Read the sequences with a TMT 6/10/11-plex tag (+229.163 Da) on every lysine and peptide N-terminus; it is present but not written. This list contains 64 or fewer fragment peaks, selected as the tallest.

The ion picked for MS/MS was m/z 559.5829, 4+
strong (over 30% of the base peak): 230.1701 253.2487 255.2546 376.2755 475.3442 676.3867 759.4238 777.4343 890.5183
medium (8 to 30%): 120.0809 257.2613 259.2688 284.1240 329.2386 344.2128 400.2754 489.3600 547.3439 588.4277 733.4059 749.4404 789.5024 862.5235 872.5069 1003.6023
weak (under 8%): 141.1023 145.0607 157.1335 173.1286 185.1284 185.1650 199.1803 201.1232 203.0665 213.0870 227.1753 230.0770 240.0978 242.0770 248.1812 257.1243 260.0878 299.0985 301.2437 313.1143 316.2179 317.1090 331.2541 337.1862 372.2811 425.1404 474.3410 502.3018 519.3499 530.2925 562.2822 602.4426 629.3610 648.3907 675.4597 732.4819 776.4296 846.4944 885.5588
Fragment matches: {"y1": 376.2755, "y2": 475.3442, "b5": 777.4343, "b5-H2O": 759.4238, "b6": 890.5183, "b4": 676.3867, "cleaved tag": 230.1701, "b6-H2O": 872.5069, "b3": 547.3439, "b2": 400.2754, "b7": 1003.6023, "b1": 329.2386, "y3": 588.4277, "y6": 789.5024, "a5": 749.4404, "F immonium": 120.0809, "a6": 862.5235, "y4": 675.4597, "a4": 648.3907, "II-CO internal": 199.1803, "a1": 301.2437, "y5": 732.4819, "a3": 519.3499, "LA internal": 185.1284, "II internal": 227.1753, "GSD-H2O internal": 242.0770, "SI-CO internal": 173.1286, "GSDG internal": 317.1090, "GS internal": 145.0607, "LA-CO internal": 157.1335, "a2": 372.2811, "SI internal": 201.1232, "DGG internal": 230.0770, "GSD internal": 260.0878, "SD internal": 203.0665}
Rank 1: VAFETIILAGSDGGSIVK (confidence 0.99)
Theoretical neutral mass: 2234.2928 Da; Error: +4.3 ppm; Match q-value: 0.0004; Order not fixed by the main ion series: L8-D12

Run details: The analysed material came from Lathyrus oleraceus subsp. oleraceus. The sample: material: seed protein isolate. Protease: trypsin. Instrument used: Q Exactive.